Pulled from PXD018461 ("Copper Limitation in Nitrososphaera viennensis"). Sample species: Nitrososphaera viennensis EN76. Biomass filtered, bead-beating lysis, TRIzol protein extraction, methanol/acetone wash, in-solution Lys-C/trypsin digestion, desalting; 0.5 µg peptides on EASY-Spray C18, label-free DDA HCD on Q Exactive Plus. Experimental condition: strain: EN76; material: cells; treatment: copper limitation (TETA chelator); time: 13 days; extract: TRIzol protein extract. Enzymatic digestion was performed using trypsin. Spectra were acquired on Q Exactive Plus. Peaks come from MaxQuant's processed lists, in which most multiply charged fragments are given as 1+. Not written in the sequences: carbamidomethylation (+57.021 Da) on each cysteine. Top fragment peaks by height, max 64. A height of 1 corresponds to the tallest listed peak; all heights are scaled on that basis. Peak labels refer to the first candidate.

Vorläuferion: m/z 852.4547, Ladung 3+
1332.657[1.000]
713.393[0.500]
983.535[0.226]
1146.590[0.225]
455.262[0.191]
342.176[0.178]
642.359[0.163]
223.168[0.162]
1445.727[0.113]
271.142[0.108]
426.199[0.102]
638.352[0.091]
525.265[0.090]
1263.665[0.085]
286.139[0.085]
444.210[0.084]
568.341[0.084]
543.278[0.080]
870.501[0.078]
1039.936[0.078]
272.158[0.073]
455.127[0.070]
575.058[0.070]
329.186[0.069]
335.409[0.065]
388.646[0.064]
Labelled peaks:
642.359  y6+
713.393  y7+ +A
983.535  y10+ +NGV
1146.590  y11+ +Y
1332.657  y13+ +AD
1445.727  y14+ +I
272.158  b3+ +TGL
329.186  b4+ +G
444.210  b5+ +D
543.278  b6+ +V
426.199  b5-H2O+
525.265  b6-H2O+
638.352  b7-H2O+
271.142  internal-NGV
286.139  internal-LGD
342.176  internal-NGVA
Candidate peptides:
1. TGLGDVLIGAAAAIADYNGVASASHIK	probable, 90%
PTMs: none
Formula: C112H183N31O37
Intensity explained: 77%
Backbone bonds with an ion: 10 of 26
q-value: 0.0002
From protein: 4-hydroxybutyryl-CoA dehydratase (NVIE_017160, A0A060HL93)
Taxon: Nitrososphaera viennensis
Observed mass: 2554.342 Da
Order taken from the database: T1-L3, L7-A13, A15-D16, N18-V20, S22-K27